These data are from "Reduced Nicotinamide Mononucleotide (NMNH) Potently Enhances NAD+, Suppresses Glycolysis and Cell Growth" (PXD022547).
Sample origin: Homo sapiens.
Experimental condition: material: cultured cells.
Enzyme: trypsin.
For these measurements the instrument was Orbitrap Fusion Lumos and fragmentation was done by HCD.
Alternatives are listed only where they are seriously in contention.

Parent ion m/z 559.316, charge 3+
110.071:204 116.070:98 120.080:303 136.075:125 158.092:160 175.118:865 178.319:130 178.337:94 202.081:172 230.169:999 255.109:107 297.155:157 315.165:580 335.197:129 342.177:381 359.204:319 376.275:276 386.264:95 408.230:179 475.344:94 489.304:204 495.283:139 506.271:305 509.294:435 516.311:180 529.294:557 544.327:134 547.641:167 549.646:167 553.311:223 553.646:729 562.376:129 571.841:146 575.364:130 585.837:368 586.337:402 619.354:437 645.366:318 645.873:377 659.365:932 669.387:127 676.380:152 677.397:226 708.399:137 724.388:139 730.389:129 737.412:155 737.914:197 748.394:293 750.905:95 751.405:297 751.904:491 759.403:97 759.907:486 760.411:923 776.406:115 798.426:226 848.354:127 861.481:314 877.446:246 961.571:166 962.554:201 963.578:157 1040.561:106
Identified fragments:
F immonium: 120.08
y1-NH3: 158.09
y1: 175.12
tag ion: 230.17
y3-NH3: 342.18
y3: 359.20
b5^2+: 408.23
y4: 506.27
y8^2+: 509.29
b7^2+: 529.29
b3: 544.33
p-H2O^3+: 553.31
p-NH3^3+: 553.65
b8^2+: 585.84
b8^2+ 13C: 586.34
y5: 619.35
y6-H2O: 730.39
y6: 748.39
b11^2+: 751.41
b11^2+ 13C: 751.90
b5-NH3: 798.43
y7: 861.48
b7-NH3: 1040.56
Top candidate: (ac)-SGK(tmt)DRIEIFPSR
Reliability: 99%
Modifications: acetylation on the N-terminus and a TMT 6/10/11-plex tag on K3
Elemental formula: C71[13C]4H123N20[15N]O22
Intensity explained: 49%
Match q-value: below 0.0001
Protein: V-type proton ATPase subunit D (ATP6V1D, Q9Y5K8)
Position in protein: 2-13
Species: Homo sapiens
Precursor neutral mass: 1674.926 Da
Residues whose order the peaks leave open: S1-K3, P10-S11